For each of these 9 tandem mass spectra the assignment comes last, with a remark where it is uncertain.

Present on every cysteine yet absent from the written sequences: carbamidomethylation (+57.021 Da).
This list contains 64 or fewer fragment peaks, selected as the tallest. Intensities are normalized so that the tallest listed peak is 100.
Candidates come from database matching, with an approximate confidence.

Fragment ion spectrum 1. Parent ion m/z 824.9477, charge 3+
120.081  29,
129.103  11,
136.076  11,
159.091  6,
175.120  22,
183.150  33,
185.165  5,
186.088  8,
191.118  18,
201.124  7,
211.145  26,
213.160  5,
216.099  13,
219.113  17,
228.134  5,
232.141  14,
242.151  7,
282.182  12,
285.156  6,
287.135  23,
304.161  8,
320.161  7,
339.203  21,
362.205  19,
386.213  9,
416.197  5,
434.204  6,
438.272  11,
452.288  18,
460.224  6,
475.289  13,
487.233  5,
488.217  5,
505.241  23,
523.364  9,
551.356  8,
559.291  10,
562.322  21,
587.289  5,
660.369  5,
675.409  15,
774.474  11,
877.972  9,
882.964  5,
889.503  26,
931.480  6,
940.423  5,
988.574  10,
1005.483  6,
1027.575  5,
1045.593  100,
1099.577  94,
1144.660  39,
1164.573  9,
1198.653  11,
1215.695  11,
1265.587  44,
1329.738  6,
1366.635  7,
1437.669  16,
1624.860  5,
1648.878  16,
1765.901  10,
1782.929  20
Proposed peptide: none found

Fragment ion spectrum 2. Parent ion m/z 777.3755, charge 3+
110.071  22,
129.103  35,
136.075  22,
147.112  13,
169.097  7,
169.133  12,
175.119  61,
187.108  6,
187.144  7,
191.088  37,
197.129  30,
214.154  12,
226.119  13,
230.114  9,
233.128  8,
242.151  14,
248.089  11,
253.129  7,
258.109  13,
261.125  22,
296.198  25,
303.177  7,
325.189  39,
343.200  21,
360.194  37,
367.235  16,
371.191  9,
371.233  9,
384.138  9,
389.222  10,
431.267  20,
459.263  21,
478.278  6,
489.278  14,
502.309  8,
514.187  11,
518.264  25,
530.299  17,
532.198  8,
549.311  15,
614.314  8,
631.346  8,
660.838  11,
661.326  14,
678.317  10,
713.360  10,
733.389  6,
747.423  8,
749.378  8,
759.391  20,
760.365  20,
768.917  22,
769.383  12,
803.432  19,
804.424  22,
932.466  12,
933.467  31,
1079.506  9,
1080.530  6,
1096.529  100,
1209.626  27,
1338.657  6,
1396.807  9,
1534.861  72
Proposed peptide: not identified

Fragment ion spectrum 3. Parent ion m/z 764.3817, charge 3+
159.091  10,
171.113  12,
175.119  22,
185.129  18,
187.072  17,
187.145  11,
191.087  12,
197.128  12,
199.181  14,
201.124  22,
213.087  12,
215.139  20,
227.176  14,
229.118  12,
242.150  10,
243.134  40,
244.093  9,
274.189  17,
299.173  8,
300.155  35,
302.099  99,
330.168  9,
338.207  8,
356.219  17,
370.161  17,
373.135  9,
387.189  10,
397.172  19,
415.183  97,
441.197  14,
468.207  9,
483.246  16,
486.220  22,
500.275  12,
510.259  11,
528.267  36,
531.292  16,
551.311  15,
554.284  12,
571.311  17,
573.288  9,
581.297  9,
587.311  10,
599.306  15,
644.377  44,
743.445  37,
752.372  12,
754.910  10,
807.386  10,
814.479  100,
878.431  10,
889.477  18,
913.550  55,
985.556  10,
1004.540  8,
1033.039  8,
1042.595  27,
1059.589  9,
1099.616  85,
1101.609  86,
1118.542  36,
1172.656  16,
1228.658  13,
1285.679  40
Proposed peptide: unknown

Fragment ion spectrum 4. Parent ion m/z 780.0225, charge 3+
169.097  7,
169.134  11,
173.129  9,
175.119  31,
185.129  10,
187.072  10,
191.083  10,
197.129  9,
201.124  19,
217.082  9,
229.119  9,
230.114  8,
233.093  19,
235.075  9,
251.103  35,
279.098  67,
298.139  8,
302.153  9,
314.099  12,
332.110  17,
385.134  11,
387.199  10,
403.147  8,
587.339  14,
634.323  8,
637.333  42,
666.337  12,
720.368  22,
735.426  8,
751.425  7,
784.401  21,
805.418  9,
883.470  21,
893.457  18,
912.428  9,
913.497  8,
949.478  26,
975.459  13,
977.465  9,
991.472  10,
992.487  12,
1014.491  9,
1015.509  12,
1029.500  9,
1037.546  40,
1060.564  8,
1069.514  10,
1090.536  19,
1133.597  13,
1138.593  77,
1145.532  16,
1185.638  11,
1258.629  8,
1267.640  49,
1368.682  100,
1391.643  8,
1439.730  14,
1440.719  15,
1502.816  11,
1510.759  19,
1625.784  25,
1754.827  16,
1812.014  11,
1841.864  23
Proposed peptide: no peptide assigned

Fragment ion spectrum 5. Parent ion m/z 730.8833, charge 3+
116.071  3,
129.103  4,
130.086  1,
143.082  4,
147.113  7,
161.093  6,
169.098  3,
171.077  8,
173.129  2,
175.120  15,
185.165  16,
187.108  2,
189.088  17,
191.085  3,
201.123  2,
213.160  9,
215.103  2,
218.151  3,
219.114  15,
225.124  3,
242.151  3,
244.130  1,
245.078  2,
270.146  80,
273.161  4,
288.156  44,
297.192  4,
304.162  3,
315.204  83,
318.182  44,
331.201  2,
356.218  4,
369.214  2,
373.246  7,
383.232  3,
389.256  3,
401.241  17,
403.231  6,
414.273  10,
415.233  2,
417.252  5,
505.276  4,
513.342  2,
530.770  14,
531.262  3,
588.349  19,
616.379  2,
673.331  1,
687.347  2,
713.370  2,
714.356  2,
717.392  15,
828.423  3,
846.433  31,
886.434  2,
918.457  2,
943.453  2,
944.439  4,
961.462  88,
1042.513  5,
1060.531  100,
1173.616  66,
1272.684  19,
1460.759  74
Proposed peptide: no confident match

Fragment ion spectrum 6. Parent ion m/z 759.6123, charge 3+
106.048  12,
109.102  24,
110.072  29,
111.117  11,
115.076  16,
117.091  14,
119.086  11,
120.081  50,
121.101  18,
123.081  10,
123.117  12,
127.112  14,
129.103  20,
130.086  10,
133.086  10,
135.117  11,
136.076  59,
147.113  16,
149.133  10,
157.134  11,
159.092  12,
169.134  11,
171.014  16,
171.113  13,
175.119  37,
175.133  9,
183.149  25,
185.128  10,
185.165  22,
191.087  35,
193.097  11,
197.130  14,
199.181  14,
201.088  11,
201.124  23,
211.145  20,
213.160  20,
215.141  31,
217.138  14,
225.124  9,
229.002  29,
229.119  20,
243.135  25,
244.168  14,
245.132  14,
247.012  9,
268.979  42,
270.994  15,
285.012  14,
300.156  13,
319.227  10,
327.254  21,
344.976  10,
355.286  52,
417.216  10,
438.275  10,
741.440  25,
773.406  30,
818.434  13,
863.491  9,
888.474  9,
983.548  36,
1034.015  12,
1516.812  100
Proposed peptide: unidentified

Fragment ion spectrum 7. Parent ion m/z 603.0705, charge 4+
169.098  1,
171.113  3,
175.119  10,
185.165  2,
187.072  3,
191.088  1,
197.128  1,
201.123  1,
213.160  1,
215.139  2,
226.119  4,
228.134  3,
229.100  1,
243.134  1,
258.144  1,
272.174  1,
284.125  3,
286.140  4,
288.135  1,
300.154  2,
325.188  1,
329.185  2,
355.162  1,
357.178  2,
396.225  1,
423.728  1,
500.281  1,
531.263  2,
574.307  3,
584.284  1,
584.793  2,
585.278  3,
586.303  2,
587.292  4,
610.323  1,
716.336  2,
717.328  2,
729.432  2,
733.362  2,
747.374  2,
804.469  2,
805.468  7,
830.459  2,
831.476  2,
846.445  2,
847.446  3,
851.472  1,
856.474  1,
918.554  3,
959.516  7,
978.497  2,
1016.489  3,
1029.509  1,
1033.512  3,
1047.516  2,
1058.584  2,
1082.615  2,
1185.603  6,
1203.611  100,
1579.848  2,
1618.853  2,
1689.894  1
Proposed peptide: LVNMYGITETTVHVTHLPLDR
Confidence in the match: 80%
Peaks accounted for: 175.12 (y_1), 185.17 (a_2), 213.16 (b_2), 396.23 (y_10+++), 500.28 (y_4), 851.47 (y_7), 1033.51 (y_18-NH3++), 1618.85 (y_14)

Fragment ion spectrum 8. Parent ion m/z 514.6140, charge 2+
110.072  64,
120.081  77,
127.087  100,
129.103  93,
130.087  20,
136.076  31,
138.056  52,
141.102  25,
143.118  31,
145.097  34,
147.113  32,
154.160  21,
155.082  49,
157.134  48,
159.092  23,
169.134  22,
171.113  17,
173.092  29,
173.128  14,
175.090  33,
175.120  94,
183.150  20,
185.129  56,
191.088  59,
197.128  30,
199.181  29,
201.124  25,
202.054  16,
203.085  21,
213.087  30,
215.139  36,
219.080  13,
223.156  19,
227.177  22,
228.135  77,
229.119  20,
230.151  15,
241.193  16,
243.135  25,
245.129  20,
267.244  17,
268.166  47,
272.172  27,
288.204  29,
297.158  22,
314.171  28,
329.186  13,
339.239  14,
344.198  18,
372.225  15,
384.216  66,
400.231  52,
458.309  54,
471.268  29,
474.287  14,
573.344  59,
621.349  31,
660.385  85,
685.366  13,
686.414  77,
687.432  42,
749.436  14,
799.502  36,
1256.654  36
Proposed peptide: unknown

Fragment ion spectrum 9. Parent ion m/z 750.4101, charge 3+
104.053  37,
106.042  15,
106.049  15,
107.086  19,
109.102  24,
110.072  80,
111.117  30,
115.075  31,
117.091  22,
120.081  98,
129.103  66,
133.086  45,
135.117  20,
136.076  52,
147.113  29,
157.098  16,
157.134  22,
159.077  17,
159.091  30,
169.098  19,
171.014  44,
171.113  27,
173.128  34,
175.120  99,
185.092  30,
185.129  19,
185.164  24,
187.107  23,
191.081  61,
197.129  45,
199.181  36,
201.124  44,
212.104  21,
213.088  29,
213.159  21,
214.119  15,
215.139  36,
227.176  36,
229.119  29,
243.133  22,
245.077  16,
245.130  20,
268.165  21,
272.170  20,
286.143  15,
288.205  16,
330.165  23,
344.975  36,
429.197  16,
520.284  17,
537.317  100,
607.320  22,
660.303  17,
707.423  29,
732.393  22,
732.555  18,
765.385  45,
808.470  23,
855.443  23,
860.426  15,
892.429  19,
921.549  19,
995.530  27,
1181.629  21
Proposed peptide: no peptide assigned

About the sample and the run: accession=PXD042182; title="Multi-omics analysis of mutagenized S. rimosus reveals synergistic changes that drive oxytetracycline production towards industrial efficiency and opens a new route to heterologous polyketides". Organism: Streptomyces rimosus subsp. rimosus. The digestion used trypsin. Measured on Q Exactive HF. Charge deconvolution was applied to those fragments whose charge was readable.